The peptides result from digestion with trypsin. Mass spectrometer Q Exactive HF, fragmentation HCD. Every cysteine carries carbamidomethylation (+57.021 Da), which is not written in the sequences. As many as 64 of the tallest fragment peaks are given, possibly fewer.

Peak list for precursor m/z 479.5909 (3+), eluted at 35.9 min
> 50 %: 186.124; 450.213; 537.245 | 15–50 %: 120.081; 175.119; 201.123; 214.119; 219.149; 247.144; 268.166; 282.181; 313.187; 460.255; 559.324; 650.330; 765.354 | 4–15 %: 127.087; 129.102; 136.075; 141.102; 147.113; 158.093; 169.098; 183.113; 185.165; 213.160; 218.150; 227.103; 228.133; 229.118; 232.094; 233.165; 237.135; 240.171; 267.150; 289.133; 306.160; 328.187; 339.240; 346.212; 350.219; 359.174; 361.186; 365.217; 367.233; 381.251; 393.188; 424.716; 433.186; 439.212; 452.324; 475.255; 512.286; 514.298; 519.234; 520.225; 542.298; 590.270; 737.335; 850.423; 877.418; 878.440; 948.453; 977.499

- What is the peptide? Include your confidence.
  * NVVFVIDISGSMR 99%

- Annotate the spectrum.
  y5	537.245
a2	186.124
y4	450.213
internal-IS	201.123
b3	313.187
Imm-F	120.081
b2	214.119
y7	765.354
internal-VF	247.144
internal-VF-CO	219.149
b4	460.255
y1	175.119
y6	650.330
b5	559.324
y8	878.440
internal-VI-CO	185.165
internal-ID	229.118
internal-VI	213.160
internal-VVF	346.212
y3	393.188
y1-NH3	158.093
y2-NH3	289.133
internal-FVID	475.255
internal-VID	328.187
internal-IS-H2O	183.113
b5-NH3	542.298
y2	306.160
internal-SGS	232.094
y9	977.499
y5-H2O	519.234
y4-NH3	433.186

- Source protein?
  Inter-alpha-trypsin inhibitor heavy chain H1 (ITIH1, P19827), residues 292 to 304.

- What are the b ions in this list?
  b2, b3, b4 and b5.